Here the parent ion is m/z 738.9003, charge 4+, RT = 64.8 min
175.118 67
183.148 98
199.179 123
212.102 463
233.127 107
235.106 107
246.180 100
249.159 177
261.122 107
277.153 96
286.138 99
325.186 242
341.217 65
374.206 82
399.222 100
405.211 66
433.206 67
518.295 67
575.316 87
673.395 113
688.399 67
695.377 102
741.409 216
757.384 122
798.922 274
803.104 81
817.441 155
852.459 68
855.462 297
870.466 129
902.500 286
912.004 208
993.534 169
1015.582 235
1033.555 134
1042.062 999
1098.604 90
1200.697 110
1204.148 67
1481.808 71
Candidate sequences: {"LGLDFPNLPYLIDGSHK(+57.02)ITQSNAILR": "80%", "LGLDFPNLPYLIDGSH(+57.02)KITQSNAILR": "5%"}
Localization is not certain.
Observed mass: 2951.572 Da
Peak identities (best match): 1042.06 y18 2+ | 212.10 PN internal | 855.46 y15 2+ | 902.50 y8 | 798.92 y14 2+ | 325.19 PNL internal | 1015.58 y9 | 741.41 y13 2+ | 912.00 y16 2+ | 249.16 YL-CO internal | 993.53 y17 2+ | 1033.56 y18-NH3 2+ | 870.47 b8 | 757.38 b7 | 673.40 y6 | 1200.70 y10 | 233.13 PY-CO internal | 261.12 PY internal | 399.22 b4 | 286.14 GLD internal | 277.15 YL internal | 1098.60 y19 2+ | 374.21 LPY internal | 803.10 y21 3+ | 1481.81 y13 | 852.46 b8-H2O | 1204.15 y21 2+ | 175.12 y1 | 433.21 GLDF internal

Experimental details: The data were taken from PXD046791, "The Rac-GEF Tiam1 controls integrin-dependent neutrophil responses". The sample originates from Mus musculus. GST-Rac1-G15A pull-down on glutathione beads from fMLP-treated neutrophils; short SDS-PAGE, in-gel trypsin digestion, high-pH reversed-phase fractionation into four fractions (Oasis HLB tips); nanoLC-MS/MS on Orbitrap with FAIMS-Pro. Conditions of this sample: material: neutrophils; treatment: fMLP; bait GST-Rac1-G15A; extract: GST-Rac1-G15A pull-down, high-pH reversed-phase fractions. Protease: trypsin. Spectra were recorded on Orbitrap Fusion Lumos using HCD fragmentation.